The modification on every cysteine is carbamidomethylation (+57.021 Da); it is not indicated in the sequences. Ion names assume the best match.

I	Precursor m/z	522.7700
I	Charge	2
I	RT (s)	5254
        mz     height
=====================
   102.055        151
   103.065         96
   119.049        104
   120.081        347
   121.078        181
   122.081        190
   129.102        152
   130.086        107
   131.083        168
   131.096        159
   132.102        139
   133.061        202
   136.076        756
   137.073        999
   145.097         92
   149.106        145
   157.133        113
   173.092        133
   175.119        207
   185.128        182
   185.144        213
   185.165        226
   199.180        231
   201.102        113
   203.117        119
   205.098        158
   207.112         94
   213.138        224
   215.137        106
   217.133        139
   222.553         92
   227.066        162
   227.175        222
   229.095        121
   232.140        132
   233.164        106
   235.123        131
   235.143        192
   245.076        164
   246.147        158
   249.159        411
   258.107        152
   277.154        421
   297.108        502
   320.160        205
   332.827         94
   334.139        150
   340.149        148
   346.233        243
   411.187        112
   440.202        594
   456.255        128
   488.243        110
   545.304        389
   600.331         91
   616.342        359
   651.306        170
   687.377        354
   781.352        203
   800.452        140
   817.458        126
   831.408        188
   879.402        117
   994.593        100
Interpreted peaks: 175.119 is y1 +R; 545.304 is y5; 616.342 is y6 +A; 687.377 is y7 +A; 800.452 is y8 +I; 245.076 is b2 +ED; 227.066 is b2-H2O; 340.149 is b3-H2O; 411.187 is b4-H2O; 102.055 is a1
Plausible peptides:
* EDIAAGIEAR, probability 99%
PTMs: none
Chemical formula: C43H73N13O17
Theoretical neutral mass: 1043.5247 Da
Precursor error: +0.7 ppm
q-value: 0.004
Organism: Physcomitrium patens
Neutral mass: 1043.525 Da
Stretches of unproven order: E1-D2, G6-A9

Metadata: The analysed material came from Physcomitrium patens. Experimental condition: material: protonema; treatment: low light; mixed genotypes: wild type background (plastid roGFP2 sensor line) and gr1 knockout. The proteins underwent trypsin digestion. Which instrument and fragmentation? Q Exactive and HCD.